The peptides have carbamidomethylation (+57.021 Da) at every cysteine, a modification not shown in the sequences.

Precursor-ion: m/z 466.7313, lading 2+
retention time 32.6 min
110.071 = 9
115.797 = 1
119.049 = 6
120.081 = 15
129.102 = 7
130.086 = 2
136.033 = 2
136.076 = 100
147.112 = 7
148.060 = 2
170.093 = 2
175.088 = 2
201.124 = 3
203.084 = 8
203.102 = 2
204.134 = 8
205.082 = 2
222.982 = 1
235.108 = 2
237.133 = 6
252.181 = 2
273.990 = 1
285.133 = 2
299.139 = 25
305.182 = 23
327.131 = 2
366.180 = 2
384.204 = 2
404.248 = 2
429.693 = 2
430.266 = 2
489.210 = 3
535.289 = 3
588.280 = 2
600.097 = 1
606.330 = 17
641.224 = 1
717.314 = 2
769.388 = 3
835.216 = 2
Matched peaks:
* 129.102 = y1-H2O
* 130.086 = y1-NH3
* 136.076 = imm. Y
* 147.112 = y1
* 175.088 = int AM-CO
* 201.124 = int VT
* 203.084 = int AM
* 204.134 = y2
* 235.108 = int YA
* 299.139 = a2
* 305.182 = y3
* 327.131 = b2
* 404.248 = y4
* 535.289 = y5
* 606.330 = y6
* 769.388 = y7
Hits: {"YYAMVTGK": "99%"}
Modifications: none | Calculated monoisotopic mass: 931.4473 Da | Precursor error: +0.8 ppm | Matched intensity: 75% | Backbone bonds with an ion: 7 of 7 | Order not shown by the fragments: none

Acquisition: Taxonomy: Bacillus amyloliquefaciens. The sample: strain: Ba168 (CGMCC 6462); material: culture supernatant proteins; medium: inorganic nitrogen medium (glucose, ammonium sulfate); time: 72 h; extract: ammonium sulfate precipitate, tryptic digest. Protease used: trypsin. MS instrument: Q Exactive.